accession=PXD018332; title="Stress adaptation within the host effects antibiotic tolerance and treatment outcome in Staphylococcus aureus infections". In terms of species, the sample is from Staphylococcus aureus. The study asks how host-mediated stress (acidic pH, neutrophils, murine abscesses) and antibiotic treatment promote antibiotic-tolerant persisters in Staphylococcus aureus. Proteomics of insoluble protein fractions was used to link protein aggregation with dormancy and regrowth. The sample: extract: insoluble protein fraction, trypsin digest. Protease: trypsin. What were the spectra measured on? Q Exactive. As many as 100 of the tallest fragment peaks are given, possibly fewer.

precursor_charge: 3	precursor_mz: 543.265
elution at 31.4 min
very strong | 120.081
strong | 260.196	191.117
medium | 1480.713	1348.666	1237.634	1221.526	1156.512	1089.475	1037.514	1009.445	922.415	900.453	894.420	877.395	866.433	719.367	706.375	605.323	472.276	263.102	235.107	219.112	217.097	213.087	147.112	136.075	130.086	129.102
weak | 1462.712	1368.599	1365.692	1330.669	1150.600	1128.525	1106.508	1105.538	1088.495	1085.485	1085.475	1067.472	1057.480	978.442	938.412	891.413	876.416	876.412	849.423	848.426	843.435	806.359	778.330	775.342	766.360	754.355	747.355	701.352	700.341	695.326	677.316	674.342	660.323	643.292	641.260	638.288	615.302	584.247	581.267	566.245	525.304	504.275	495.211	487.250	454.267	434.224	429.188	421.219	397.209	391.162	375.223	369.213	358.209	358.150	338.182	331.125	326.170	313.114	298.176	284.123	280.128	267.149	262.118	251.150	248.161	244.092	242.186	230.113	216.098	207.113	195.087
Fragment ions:
m/z 120.081: imm F
m/z 129.102: y1-H2O+
m/z 130.086: y1-NH3+
m/z 136.075: imm Y
m/z 147.112: y1+
m/z 195.087: HG internal
m/z 213.087: PD internal
m/z 216.098: QS internal
m/z 235.107: a2+
m/z 242.186: y2-H2O+
m/z 244.092: DQ internal
m/z 251.150: LH internal
m/z 260.196: y2+
m/z 263.102: b2+
m/z 284.123: APD internal
m/z 313.114: DQS-H2O internal
m/z 326.170: PDI internal
m/z 331.125: DQS internal
m/z 338.182: SLH internal
m/z 358.150: GHY internal
m/z 375.223: y3+
m/z 391.162: b3+
m/z 397.209: APDI internal
m/z 429.188: GHYA internal
m/z 454.267: y4-H2O+
m/z 472.276: y4+
m/z 495.211: HGHY internal
m/z 525.304: y5-H2O+
m/z 674.342: y12-H2O++
m/z 706.375: y6+
m/z 843.435: y7+
m/z 894.420: a8+
m/z 900.453: y8+
m/z 922.415: b8+
m/z 1037.514: y9+
m/z 1057.480: a9+
m/z 1067.472: b9-H2O+
m/z 1085.475: b9+
m/z 1128.525: a10+
m/z 1150.600: y10+
m/z 1156.512: b10+
m/z 1237.634: y11+
m/z 1348.666: y12-NH3+
m/z 1365.692: y12+
m/z 1368.599: b12+
m/z 1462.712: y13-H2O+
m/z 1480.713: y13+
Candidate: FDQSLHGHYAPDIK - 65%; alternatively FDQSLHGHYAPDLK - 35%
Neutral mass: 1626.773 Da